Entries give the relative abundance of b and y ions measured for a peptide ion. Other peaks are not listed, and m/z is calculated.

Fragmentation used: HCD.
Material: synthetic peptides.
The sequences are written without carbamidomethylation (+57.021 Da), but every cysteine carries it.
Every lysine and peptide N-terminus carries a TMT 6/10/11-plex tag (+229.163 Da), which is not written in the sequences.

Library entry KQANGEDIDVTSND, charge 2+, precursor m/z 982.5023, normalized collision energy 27
248.088 9 y2
335.120 7 y3
436.167 10 y4
535.236 4 y5
587.428 5 b1
601.333 42 b7 2+
650.263 3 y6
657.875 19 b8 2+
715.388 100 b9 2+
763.347 4 y7
764.922 80 b10 2+
786.524 3 b3
815.446 57 b11 2+
858.962 21 b12 2+
900.567 4 b4
915.984 29 b13 2+
1086.631 4 b6
1201.658 9 b7
1314.742 5 b8
1429.769 5 b9
1528.837 5 b10
1629.885 2 b11

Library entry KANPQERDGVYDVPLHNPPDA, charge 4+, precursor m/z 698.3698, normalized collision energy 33
205.082 1 y2
294.218 1 b1 2+
302.135 18 y3
386.758 4 b3 2+
399.187 100 y4
466.602 3 b8 3+
513.230 5 y5
563.835 2 b6 2+
572.986 2 b11 3+
611.328 32 b12 3+
644.351 25 b13 3+
676.702 16 b14 3+
699.399 5 b8 2+
714.397 20 b15 3+
760.083 9 b16 3+
777.444 2 b10 2+
798.097 18 b17 3+
858.975 1 b11 2+
860.426 1 y8
916.489 21 b12 2+
966.023 17 b13 2+
1014.549 5 b14 2+
1071.091 23 b15 2+

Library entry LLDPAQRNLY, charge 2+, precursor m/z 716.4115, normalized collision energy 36
182.081 1 y1
295.165 1 y2
343.254 13 b1
456.338 6 b2
512.311 2 b7 2+
565.309 2 y4
569.333 4 b8 2+
571.365 68 b3
625.875 2 b9 2+
668.418 1 b4
693.368 1 y5
739.455 8 b5
861.458 100 y7
867.514 4 b6
976.485 3 y8
1089.569 4 y9

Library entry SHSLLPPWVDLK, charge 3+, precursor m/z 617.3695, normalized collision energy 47
227.634 30 b2 2+
271.150 48 b3 2+
317.202 25 b1
327.692 17 b4 2+
376.276 55 y1
384.234 6 b5 2+
432.761 2 b6 2+
454.261 52 b2
489.360 72 y2
493.797 4 y6 2+
541.293 100 b3
604.387 52 y3
654.377 47 b4
703.455 32 y4
767.461 16 b5
889.534 10 y5
986.587 6 y6
1083.640 1 y7